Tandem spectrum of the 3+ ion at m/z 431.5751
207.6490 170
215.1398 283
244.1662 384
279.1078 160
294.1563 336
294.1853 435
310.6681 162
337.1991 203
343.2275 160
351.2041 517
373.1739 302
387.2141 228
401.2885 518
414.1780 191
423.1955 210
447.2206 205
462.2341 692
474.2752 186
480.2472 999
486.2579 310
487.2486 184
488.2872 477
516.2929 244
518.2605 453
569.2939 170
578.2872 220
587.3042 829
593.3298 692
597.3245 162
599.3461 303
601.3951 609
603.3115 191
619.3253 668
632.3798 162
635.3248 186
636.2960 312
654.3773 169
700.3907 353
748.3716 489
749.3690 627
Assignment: TLKEDILEGFK (prob. 99%)
Modified residues: none | Chemical formula: C59H97N13O19 | Error: +0.9 ppm | Matched intensity: 42% | Bonds covered: 6 of 10 | Observed mass: 1291.703 Da
Identified fragments:
207.6490 170 unknown
215.1398 283 b2+
244.1662 384 unknown
279.1078 160 unknown
294.1563 336 b5++
294.1853 435 y2+
310.6681 162 unknown
337.1991 203 unknown
343.2275 160 unknown
351.2041 517 y3+
373.1739 302 int. KED
387.2141 228 unknown
401.2885 518 unknown
414.1780 191 unknown
423.1955 210 unknown
447.2206 205 unknown
462.2341 692 y4-H2O+
474.2752 186 unknown
480.2472 999 y4+
486.2579 310 int. LKED
487.2486 184 unknown
488.2872 477 unknown
516.2929 244 unknown
518.2605 453 unknown
569.2939 170 b5-H2O+
578.2872 220 unknown
587.3042 829 b5+
593.3298 692 y5+
597.3245 162 unknown
599.3461 303 unknown
601.3951 609 unknown
603.3115 191 unknown
619.3253 668 unknown
632.3798 162 unknown
635.3248 186 unknown
636.2960 312 unknown
654.3773 169 unknown
700.3907 353 b6+
748.3716 489 unknown
749.3690 627 unknown

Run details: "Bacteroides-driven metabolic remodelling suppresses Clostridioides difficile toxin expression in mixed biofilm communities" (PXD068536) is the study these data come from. The material is from Phocaeicola dorei CL02T00C15. Conditions of this sample: strain: CL02T00C15; medium: SAB+ broth. Digestion enzyme: trypsin. Instrument = timsTOF Pro.